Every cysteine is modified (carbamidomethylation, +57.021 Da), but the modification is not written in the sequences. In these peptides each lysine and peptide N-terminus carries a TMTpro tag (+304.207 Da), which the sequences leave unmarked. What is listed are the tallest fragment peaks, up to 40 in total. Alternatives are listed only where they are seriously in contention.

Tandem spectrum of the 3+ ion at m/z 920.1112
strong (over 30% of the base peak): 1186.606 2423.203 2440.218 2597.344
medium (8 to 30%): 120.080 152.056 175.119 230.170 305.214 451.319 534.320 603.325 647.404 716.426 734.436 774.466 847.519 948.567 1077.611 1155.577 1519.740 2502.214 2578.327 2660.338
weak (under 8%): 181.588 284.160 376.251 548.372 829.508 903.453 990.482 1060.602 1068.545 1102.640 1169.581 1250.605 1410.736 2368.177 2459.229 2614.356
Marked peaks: y1+ +R = 175.119; b1+ +A = 376.251; b3+ +GT = 534.320; b4+ +L = 647.404; b5+ +S = 734.436; b6+ +I = 847.519; b7+ +T = 948.567; b8+ +E = 1077.611; b11+ +FAD = 1410.736; y9-H3PO4+ = 903.453; y10-H3PO4+ = 990.482; y12-H3PO4+ = 1250.605; b5-H2O+ = 716.426; b6-H2O+ = 829.508; immonium F = 120.080; whole tag = 305.214
Shortlist:
* AGTLSITEFADM[Oxidation]LSGNAGGFRS[Phospho]R [90%]
* AGTLSITEFADM[Oxidation]LS[Phospho]GNAGGFRSR [10%]
Modified residues: oxidation on M12 and phosphorylation on S22
Molecular formula: C108[13C]7H186N31[15N]2O41PS
Calculated mass: 2757.3118 Da
Precursor mass error: -0.0 ppm
Backbone bonds with an ion: 9 of 22
From protein: Plectin (Plec, Q9QXS1)
Organism: Mus musculus
Observed mass: 2757.312 Da
Order not fixed by the main ion series: G2-T3, F9-D11, M12-S22

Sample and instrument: Sample origin: Mus musculus. Experimental condition: material: chondrocytes; extract: phosphopeptide enriched (Fe-NTA); fraction: 07. Protein cleavage by trypsin. MS used: Orbitrap Fusion Lumos.